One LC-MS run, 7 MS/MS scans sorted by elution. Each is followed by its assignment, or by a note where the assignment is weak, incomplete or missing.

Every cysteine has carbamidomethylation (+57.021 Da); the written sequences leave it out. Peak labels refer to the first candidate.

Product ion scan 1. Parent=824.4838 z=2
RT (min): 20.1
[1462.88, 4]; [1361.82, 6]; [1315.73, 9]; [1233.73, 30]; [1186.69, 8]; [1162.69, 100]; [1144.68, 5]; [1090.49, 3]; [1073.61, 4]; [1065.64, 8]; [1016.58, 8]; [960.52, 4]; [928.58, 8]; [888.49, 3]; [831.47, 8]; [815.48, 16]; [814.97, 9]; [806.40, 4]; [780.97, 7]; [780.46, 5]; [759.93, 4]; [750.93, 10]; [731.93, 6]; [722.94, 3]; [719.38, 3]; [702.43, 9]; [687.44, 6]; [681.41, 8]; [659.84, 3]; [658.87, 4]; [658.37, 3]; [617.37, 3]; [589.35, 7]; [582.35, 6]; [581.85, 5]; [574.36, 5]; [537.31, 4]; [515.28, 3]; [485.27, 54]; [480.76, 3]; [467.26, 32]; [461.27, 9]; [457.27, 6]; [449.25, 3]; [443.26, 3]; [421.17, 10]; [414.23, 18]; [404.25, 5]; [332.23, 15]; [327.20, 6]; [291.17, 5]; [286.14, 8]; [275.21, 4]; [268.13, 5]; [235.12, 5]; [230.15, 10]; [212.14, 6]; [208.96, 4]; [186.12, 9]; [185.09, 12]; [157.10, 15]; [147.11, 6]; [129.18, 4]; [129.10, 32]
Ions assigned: {"y1-H2O": 129.10, "y1": 147.11, "a2": 157.10, "b2": 185.09, "internal-GK": 186.12, "internal-TK-H2O": 212.14, "internal-TK": 230.15, "internal-PH": 235.12, "b3-H2O": 268.13, "y2": 275.21, "b3": 286.14, "internal-PTK": 327.20, "y3": 332.23, "b4": 414.23, "y4-H2O": 443.26, "a5": 457.27, "y4": 461.27, "b5-H2O": 467.26, "b9++": 480.76, "b5": 485.27, "b10++": 537.31, "y5": 574.36, "y10++": 581.85, "y10++ isotope": 582.35, "internal-PHLQL": 589.35, "y11++": 617.37, "b12++": 658.37, "b12++ isotope": 658.87, "y12++": 681.41, "y6": 687.44, "internal-PHLQLI": 702.43, "b7": 719.38, "y13-H2O++": 722.94, "y13++": 731.93, "b14++": 750.93, "y14++": 780.46, "y14++ isotope": 780.97, "p-H2O++": 814.97, "y8": 928.58, "b9": 960.52, "y9": 1065.64, "b10": 1073.61, "y10-H2O": 1144.68, "y10": 1162.69, "b11": 1186.69, "y11": 1233.73, "b12": 1315.73, "y12": 1361.82, "y13": 1462.88}
Possible peptides:
* SPTKAPHLQLIEGKK as its M+1 isotope, probability 99%
Formula: C74H127N21O21 | Intensity explained: 87% | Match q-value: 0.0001 | Order taken from the database: L8-Q9

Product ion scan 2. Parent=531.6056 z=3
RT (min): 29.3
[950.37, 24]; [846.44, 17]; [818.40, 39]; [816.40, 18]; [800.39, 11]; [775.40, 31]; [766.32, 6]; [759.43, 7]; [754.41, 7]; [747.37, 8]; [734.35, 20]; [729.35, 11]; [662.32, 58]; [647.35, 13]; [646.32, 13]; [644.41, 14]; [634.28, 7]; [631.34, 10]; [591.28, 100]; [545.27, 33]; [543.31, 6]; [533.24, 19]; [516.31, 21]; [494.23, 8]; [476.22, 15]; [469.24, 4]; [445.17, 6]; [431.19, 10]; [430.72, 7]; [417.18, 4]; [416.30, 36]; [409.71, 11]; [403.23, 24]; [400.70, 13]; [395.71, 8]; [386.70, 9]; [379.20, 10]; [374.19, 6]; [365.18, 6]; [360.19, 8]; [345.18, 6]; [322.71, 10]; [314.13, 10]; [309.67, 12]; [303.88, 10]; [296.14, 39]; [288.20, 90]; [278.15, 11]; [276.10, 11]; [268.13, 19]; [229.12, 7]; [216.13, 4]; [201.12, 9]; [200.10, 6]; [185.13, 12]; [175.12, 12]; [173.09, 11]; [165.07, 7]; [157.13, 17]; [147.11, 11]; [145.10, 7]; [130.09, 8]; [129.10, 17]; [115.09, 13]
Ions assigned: {"y1-H2O": 129.10, "y1-NH3": 130.09, "internal-TA-CO": 145.10, "y1": 147.11, "internal-AL-CO": 157.13, "internal-TA": 173.09, "internal-AL": 185.13, "b2": 276.10, "y2": 278.15, "y5++": 296.14, "internal-PS[Formyl]T": 314.13, "b6-H2O++": 365.18, "b6++": 374.19, "y3": 379.20, "b7-H2O++": 400.70, "b7++": 409.71, "internal-PS[Formyl]TM": 445.17, "b4-CH4SO": 469.24, "y4-H2O": 476.22, "y4": 494.23, "b4": 533.24, "y5": 591.28, "b5": 646.32, "y6": 662.32, "b6-H2O": 729.35, "b6": 747.37, "b7-CH4SO": 754.41, "y7": 775.40, "b7-H2O": 800.39, "b7": 818.40, "y8": 846.44}
Possible peptides:
* M[Oxidation]QKEITALAPS[Formyl]TMK, probability 85%
Formula: C67H117N17O23S2 | Intensity explained: 53% | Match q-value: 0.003 | Order taken from the database: M1-Q2, K3-E4

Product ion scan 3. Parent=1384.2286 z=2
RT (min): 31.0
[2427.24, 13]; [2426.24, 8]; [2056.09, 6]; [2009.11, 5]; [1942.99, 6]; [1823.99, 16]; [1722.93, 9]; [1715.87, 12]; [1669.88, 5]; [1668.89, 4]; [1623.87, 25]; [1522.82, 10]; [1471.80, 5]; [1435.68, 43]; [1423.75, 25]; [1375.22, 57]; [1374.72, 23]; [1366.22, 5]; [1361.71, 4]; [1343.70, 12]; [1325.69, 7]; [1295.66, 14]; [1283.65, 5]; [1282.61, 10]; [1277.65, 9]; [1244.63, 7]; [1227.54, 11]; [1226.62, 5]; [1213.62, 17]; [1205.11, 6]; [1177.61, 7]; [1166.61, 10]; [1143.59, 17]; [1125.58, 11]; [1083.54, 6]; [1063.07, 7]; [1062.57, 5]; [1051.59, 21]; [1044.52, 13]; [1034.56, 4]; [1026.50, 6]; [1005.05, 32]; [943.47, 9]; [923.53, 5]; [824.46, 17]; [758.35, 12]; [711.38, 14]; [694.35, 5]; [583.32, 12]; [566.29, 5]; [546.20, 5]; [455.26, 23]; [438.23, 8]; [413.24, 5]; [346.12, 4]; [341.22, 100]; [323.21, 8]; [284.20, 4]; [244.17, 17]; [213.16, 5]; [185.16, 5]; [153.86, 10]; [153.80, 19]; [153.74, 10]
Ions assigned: {"a2": 185.16, "b2": 213.16, "y2": 244.17, "b3": 284.20, "y3-H2O": 323.21, "y3": 341.22, "internal-TEN[Deamidated]": 346.12, "b4": 413.24, "y4-NH3": 438.23, "y4": 455.26, "y5-NH3": 566.29, "y5": 583.32, "y6-NH3": 694.35, "y6": 711.38, "b7": 758.35, "y7": 824.46, "y8": 923.53, "b9": 943.47, "y18++": 1005.05, "b10-H2O": 1026.50, "y9-NH3": 1034.56, "b10": 1044.52, "y9": 1051.59, "y19++": 1062.57, "y19++ isotope": 1063.07, "b11-H2O": 1125.58, "b11": 1143.59, "y10": 1166.61, "y21++": 1177.61, "b22-NH3++": 1205.11, "b22++": 1213.62, "b12-H2O": 1226.62, "b12": 1244.63, "y23++": 1277.65, "y11": 1295.66, "b13-H2O": 1325.69, "b13": 1343.70, "p-H2O++": 1374.72, "p-NH3++": 1375.22, "y12": 1423.75, "b14": 1471.80, "y13": 1522.82, "y14": 1623.87, "b16": 1715.87, "y15": 1722.93, "y16": 1823.99, "b18": 1942.99, "y18": 2009.11, "b19": 2056.09, "b22": 2426.24, "b22 isotope": 2427.24}
Possible peptides:
* VIAETEN[Deamidated]GKTVTVKEDQVLQQNPPK as its M+1 isotope, probability 90%
Formula: C119H200N32O43 | Intensity explained: 84% | Order taken from the database: V1-I2, T5-E6, G8-K9, P24-K25

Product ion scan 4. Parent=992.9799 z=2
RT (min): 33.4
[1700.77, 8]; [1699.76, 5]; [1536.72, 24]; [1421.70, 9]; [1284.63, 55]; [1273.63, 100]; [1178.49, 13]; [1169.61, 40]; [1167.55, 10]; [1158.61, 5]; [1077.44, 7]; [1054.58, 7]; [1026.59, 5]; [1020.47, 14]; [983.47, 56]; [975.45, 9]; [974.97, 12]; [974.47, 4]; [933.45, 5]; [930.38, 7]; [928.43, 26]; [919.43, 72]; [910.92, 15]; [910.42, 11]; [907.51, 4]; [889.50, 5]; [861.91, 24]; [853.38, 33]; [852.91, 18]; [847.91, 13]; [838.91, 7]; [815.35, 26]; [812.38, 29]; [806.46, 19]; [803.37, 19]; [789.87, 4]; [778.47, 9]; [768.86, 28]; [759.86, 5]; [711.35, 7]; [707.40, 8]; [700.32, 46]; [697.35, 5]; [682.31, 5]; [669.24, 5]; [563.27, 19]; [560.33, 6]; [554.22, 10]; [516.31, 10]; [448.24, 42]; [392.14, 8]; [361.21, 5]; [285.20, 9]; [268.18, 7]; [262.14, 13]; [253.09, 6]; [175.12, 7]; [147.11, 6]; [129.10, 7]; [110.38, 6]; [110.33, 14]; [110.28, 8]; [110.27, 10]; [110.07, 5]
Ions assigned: {"H immonium": 110.07, "y1-H2O": 129.10, "y1": 147.11, "internal-DH": 253.09, "y2": 262.14, "b2-NH3": 268.18, "b2": 285.20, "y3": 361.21, "y4": 448.24, "b5": 560.33, "y5": 563.27, "y6-H2O": 682.31, "y6": 700.32, "b6": 707.40, "b12++": 711.35, "b13-H2O++": 759.86, "b13++": 768.86, "a7": 778.47, "b14-H2O++": 803.37, "b7": 806.46, "b14++": 812.38, "y7": 815.35, "b15-H2O++": 852.91, "b15++": 861.91, "b8-H2O": 889.50, "b8": 907.51, "b16-H2O++": 910.42, "b16-NH3++": 910.92, "b16++": 919.43, "y16++": 928.43, "y8": 930.38, "p-H2O++": 983.47, "a9": 1026.59, "b9": 1054.58, "y9": 1077.44, "b10": 1169.61, "y10": 1178.49, "b11": 1284.63, "b12": 1421.70, "b13": 1536.72, "y15": 1699.76, "y15 isotope": 1700.77}
Possible peptides:
* KRGFAFVTFDDHDSVDK as its M+1 isotope, probability 99%
Formula: C89H130N24O28 | Intensity explained: 71% | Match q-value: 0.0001 | Order taken from the database: G3-A5

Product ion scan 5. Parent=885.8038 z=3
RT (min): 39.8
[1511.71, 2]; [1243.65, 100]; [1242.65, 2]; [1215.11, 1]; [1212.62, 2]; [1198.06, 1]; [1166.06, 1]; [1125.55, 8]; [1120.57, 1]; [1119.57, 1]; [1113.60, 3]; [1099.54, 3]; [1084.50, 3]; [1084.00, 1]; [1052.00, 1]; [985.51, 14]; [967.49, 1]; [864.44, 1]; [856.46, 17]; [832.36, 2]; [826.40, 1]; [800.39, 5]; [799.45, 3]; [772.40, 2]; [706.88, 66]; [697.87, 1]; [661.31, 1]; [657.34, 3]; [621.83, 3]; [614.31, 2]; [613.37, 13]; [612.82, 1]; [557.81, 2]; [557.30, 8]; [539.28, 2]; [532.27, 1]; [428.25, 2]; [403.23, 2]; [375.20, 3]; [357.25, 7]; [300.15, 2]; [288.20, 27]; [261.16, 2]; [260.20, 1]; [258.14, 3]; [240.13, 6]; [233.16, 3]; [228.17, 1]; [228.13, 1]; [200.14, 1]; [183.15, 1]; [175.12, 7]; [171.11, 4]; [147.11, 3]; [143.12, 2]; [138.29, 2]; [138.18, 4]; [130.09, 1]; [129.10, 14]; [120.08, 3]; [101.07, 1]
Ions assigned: {"Q immonium": 101.07, "y1-H2O": 129.10, "y1-NH3": 130.09, "y1": 147.11, "b2": 228.17, "y8": 856.46, "y9-H2O": 967.49, "y9": 985.51, "y10": 1099.54, "y11": 1212.62}
Possible peptides:
* VKTGVTGEQIWLQINEPTPNDKGK as its M+3 isotope, probability 70%
* VKTGVTGEQ[Deamidated]IWLQINEPTPNDKGK as its M+2 isotope, probability 10%
* VKTGVTGEQIWLQ[Deamidated]INEPTPNDKGK as its M+2 isotope, probability 10%
The extra dalton could be deamidation or an isotope peak.

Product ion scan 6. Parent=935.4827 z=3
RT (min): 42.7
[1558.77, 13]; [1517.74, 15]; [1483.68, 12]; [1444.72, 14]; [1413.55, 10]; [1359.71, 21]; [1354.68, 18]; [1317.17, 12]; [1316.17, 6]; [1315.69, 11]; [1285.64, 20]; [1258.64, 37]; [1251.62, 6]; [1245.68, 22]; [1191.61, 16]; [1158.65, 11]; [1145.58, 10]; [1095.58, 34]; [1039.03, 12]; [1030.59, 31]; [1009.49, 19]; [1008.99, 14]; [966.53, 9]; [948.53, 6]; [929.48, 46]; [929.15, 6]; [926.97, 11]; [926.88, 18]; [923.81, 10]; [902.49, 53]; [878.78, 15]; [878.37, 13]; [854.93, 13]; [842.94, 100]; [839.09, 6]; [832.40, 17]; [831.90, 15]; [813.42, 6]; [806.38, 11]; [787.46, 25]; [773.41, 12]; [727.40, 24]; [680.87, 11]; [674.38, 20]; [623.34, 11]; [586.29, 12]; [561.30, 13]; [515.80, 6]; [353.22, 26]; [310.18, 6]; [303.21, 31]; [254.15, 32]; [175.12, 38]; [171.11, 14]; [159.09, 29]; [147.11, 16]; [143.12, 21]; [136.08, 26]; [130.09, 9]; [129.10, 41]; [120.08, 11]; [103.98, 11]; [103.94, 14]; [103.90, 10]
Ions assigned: {"Y immonium": 136.08, "a2": 143.12, "W immonium": 159.09, "b2": 171.11, "y1": 175.12, "b3-H2O": 254.15, "y2": 303.21, "y8++": 515.80, "y4": 561.30, "y10++": 623.34, "y5": 674.38, "b7": 727.40, "y12++": 773.41, "y6": 787.46, "y13++": 854.93, "y7": 902.49, "p-H2O+++": 929.15, "p-NH3+++": 929.48, "b10-H2O": 948.53, "b10": 966.53, "b18++": 1008.99, "b18++ isotope": 1009.49, "y8": 1030.59, "y17++": 1039.03, "b11": 1095.58, "y19++": 1145.58, "y9": 1158.65, "y10": 1245.68, "b12": 1258.64, "y22++": 1317.17, "y11": 1359.71, "b13": 1444.72, "b14": 1558.77}
Possible peptides:
* AVTELGRPAAEYWNSQKDILEEKR as its M+1 isotope, probability 99%
Formula: C123H195N35O40 | Intensity explained: 58% | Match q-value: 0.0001 | Order taken from the database: A1-V2, T3-L5, G6-R7, P8-A10

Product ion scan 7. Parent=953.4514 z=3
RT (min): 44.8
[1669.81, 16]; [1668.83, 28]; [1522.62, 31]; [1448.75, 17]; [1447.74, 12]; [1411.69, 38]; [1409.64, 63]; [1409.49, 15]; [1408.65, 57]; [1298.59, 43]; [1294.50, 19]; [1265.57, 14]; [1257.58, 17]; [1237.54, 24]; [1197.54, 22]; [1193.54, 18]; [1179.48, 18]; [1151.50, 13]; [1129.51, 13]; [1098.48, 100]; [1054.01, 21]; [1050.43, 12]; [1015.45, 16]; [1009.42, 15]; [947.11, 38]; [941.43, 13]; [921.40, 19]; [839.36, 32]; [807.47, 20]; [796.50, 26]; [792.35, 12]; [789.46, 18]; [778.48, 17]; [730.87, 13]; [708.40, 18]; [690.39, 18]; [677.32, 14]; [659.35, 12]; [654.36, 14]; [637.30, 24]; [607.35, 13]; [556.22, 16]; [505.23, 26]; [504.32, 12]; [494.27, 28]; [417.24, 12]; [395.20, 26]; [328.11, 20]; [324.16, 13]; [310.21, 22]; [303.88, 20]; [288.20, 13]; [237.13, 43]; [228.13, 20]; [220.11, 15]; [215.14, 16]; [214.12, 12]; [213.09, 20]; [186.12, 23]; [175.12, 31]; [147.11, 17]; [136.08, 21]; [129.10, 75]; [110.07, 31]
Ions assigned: {"H immonium": 110.07, "y1": 175.12, "b2-H2O": 213.09, "internal-KEH": 395.20, "b11-H2O++": 659.35, "y5": 677.32, "y6": 792.35, "y7": 921.40, "p-H2O+++": 947.11, "y16++": 1015.45, "y8": 1050.43, "y9": 1179.48, "y19++": 1193.54, "y20++": 1257.58, "y10": 1294.50, "y12": 1522.62}
Possible peptides:
* ETIKENIKEHLLDDEEEDEEIMR as its M+1 isotope, probability 99%
Formula: C119H193N31O48S | Intensity explained: 22% | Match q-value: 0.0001 | Order taken from the database: E1-I3, E5-I7, K8-L11, L12-D13, E19-M22

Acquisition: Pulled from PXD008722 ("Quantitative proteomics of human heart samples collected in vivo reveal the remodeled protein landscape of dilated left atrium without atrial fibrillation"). Organism: Homo sapiens. Sample details: material: right atrium biopsy; clinical group: mitral valve regurgitation; fraction: 12. The protein sample was treated with trypsin for digestion. MS instrument: Q Exactive | fragmentation: HCD.